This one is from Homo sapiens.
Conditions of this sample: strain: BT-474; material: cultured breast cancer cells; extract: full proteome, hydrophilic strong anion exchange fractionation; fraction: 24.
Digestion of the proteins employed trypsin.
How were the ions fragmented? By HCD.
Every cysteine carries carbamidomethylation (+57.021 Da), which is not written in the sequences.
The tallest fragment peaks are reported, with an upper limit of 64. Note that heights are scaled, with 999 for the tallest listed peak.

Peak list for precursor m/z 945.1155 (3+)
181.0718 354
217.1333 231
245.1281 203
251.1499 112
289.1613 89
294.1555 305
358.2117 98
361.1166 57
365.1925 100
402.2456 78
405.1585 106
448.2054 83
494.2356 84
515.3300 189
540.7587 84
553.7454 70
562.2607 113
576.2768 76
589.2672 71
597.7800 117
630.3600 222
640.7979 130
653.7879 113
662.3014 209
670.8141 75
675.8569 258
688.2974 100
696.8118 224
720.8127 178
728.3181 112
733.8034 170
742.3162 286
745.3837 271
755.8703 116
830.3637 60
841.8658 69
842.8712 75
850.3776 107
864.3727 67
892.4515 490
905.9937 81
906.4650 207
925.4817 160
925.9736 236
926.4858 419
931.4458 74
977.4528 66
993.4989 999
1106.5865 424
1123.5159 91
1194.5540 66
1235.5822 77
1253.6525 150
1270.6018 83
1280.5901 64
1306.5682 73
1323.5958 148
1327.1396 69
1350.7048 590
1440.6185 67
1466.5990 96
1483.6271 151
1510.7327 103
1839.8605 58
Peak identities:
289.16  y2 +NR
402.25  y3 +L
515.33  y4 +L
630.36  y5 +D
745.38  y6 +D
892.45  y7 +F
993.50  y8 +T
1106.59  y9 +L
1253.65  y10 +F
1350.70  y11 +P
675.86  y11 2+
1510.73  y12 +C
755.87  y12 2+
1839.86  y15 +EAE
1270.60  y21 2+
1327.14  y22 2+ +L
181.07  b1 +[+43.0058]-H
294.16  b2 +L
365.19  b3 +A
494.24  b4 +E
448.21  b7 2+ +YTH
1123.52  b9 +VE
562.26  b9 2+
1194.55  b10 +A
597.78  b10 2+
1323.60  b11 +E
662.30  b11 2+
1483.63  b12 +C
742.32  b12 2+
864.37  b14 2+ +PF
217.13  internal-PF-CO
245.13  internal-PF
358.21  internal-PFL
361.12  internal-AEC
405.16  internal-CPF
ID: [+43.0058]-HLAEYTHVEAECPFLTFDDLLNR
Posterior probability: 99%
Theoretical neutral mass: 2832.3177 Da
Precursor mass error: +2.4 ppm
Intensity explained: 67%
Bonds covered: 19 of 22
Protein: Asparagine--tRNA ligase, cytoplasmic (NARS1, O43776)
Protein's organism: Homo sapiens
Stretches of unproven order: Y5-H7, N22-R23